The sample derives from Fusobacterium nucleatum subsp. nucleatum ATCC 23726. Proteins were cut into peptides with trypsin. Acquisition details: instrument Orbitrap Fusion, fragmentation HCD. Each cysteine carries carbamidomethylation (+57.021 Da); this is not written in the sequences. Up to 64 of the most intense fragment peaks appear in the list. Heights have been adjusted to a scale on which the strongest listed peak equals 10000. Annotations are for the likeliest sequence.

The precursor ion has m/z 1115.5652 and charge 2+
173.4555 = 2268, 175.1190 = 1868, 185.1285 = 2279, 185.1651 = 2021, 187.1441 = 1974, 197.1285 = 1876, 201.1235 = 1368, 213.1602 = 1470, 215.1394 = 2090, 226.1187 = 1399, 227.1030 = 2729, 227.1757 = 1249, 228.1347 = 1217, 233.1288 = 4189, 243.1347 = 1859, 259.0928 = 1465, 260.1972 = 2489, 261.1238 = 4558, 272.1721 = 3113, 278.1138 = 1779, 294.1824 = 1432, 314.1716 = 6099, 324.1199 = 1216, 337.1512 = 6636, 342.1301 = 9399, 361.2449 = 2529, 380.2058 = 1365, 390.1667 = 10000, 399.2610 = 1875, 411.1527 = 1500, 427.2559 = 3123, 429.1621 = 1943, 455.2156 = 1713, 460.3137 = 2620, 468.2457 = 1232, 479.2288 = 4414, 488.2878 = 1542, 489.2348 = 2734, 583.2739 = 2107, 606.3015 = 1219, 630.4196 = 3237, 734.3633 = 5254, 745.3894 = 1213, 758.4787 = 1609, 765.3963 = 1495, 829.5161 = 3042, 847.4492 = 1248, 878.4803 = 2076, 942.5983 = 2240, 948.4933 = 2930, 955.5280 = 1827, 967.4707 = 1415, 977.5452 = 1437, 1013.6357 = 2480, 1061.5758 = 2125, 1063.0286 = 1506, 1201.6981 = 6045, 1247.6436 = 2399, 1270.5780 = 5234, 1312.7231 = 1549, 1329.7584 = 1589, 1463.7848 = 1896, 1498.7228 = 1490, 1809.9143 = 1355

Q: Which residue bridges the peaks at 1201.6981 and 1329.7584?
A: A gap of 128.0603 fits glutamine (Q), residue mass 128.0586.

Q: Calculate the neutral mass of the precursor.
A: Applying (m/z − 1.00728) × 2 yields 2229.116 Da.

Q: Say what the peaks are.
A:
260.1972  y2+ +LK
361.2449  y3+ +T
460.3137  y4+ +V
630.4196  y6+ +GI
758.4787  y7+ +Q
829.5161  y8+ +A
942.5983  y9+ +L
1013.6357  y10+ +A
1201.6981  y12+ +GM
1329.7584  y13+ +Q
259.0928  b2+ +EE
1312.7231  y13-NH3+
342.1301  b3-H2O+
429.1621  b4-H2O+
455.2156  int. PEDL
583.2739  int. PEDLQ

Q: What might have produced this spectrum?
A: EETSPEDLQGMALAQGIVTLK
Match confidence: 0.99
Could also be: none

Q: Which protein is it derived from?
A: Pyruvate, phosphate dikinase (ppdK, D5RDT8), residues 406 to 426.

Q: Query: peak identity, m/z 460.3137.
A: It is y4+ at m/z 460.3137: the last 4 residues (VTLK), charge 1+.

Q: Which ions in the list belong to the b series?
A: b2.

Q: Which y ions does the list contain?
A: y2, y3, y4, y6, y7, y8, y9, y10, y12 and y13.